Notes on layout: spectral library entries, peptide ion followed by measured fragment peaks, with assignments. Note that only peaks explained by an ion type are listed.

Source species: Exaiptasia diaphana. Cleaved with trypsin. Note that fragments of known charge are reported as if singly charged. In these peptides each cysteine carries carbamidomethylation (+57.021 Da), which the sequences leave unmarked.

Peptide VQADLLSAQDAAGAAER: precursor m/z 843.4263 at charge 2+
175.1189   40 (y1+)
200.1388   15 (a2+)
211.1072   56 (b2-NH3+)
227.1755   20 (LL internal)
228.1346   245 (b2+)
299.1706   25 (b3+)
300.1556   82 (ADL internal)
304.1613   16 (y2+)
315.1297   63 (QAD internal)
342.2007   16 (DLL internal)
375.1986   52 (y3+)
413.2380   14 (ADLL internal)
414.1977   95 (b4+)
428.2139   59 (QADL internal)
503.2575   91 (y5+)
527.2809   64 (b5+)
574.2950   47 (y6+)
612.3727   24 (a6+)
640.3668   66 (b6+)
645.3330   94 (y7+)
760.3597   98 (y8+)
834.9175   19 (p-NH3++)
888.4163   273 (y9+)
959.4553   323 (y10+)
1046.4852   1000 (y11+)
1159.5691   479 (y12+)
1272.6497   133 (y13+)
1387.6781   208 (y14+)
1458.7144   385 (y15+)
Match probability: 99%

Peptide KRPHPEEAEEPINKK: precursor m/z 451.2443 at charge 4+
129.1027   451 (y1-H2O+)
147.1128   138 (y1+)
268.1779   109 (b2-NH3+)
275.2081   186 (y2+)
356.1460   187 (PEE internal)
372.2247   100 (y3-NH3+)
389.2511   408 (y3+)
427.1837   235 (PEEA internal)
464.7380   122 (b8-NH3++)
491.3204   107 (a4+)
502.3354   186 (y4+)
519.3160   638 (b4+)
599.3882   745 (y5+)
745.4099   213 (b6+)
874.4550   585 (b7+)
917.4964   142 (a8+)
945.4924   1000 (b8+)
1074.5345   771 (b9+)
1203.5752   413 (b10+)
Match probability: 99%

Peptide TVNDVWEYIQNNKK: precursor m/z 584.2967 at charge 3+
129.1024   176 (y1-H2O+)
136.0760   148 (imm(Y))
159.0919   200 (imm(W))
173.1288   1000 (a2+)
201.1235   118 (b2+)
202.0822   60 (ND-CO internal)
230.0774   309 (ND internal)
286.1532   22 (VW internal)
316.1297   111 (WE internal)
329.1455   267 (VND internal)
405.2141   28 (YIQ internal)
479.1911   28 (WEY internal)
503.2941   65 (y4+)
614.3225   59 (y5-NH3+)
631.3524   39 (y5+)
744.4348   123 (y6+)
907.4975   193 (y7+)
1036.5383   141 (y8+)
1222.6215   92 (y9+)
Match probability: 99%

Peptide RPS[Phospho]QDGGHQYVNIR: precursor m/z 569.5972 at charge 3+
110.0714   49 (imm(H))
175.1189   38 (y1+)
254.1610   178 (b2+)
409.1876   34 (b8-H3PO4++)
501.3148   52 (y4+)
566.2691   29 (b5-H3PO4+)
635.3074   18 (y11-NH3++)
664.2396   18 (b5+)
664.3773   225 (y5+)
680.3120   59 (b7-H3PO4+)
710.2949   19 (b12++)
727.3146   31 (y12++)
778.2930   25 (b7+)
792.4368   217 (y6+)
887.3510   70 (a8+)
915.3443   65 (b8+)
929.4954   66 (y7+)
945.4293   89 (b9-H3PO4+)
1043.4083   54 (b9+)
1043.5389   152 (y9+)
1355.6466   134 (y12-H3PO4+)
1706.7755   1000 (p+)
Match probability: 99%

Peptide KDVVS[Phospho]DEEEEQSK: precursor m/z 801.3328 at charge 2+
129.1023   68 (y1-H2O+)
226.1186   24 (b2-H2O+)
234.1451   47 (y2+)
244.1292   43 (b2+)
343.1965   66 (b3+)
442.2655   50 (b4+)
491.2462   36 (y4+)
878.3770   49 (y7+)
993.4008   25 (y8+)
1013.4464   23 (b9-H3PO4+)
1062.4198   86 (y9-H3PO4+)
1142.4824   44 (b10-H3PO4+)
1160.3972   44 (y9+)
1161.4969   118 (y10-H3PO4+)
1260.5693   63 (y11-H3PO4+)
1270.5406   24 (b11-H3PO4+)
1358.5424   26 (y11+)
1375.5837   83 (y12-H3PO4+)
1601.6567   1000 (p+)
Match probability: 99%

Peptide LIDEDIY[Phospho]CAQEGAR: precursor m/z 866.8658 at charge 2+
175.1184   141 (y1+)
199.1804   667 (a2+)
227.1763   179 (b2+)
245.0762   125 (DE internal)
303.1764   219 (y3+)
342.2025   183 (b3+)
360.1019   146 (DED internal)
432.2183   126 (y4+)
586.2761   197 (b5+)
631.3187   81 (y6+)
791.3456   274 (y7+)
1034.3752   1000 (y8+)
1147.4540   182 (y9+)
1262.4882   530 (y10+)
1506.5562   883 (y12+)
Match probability: 99%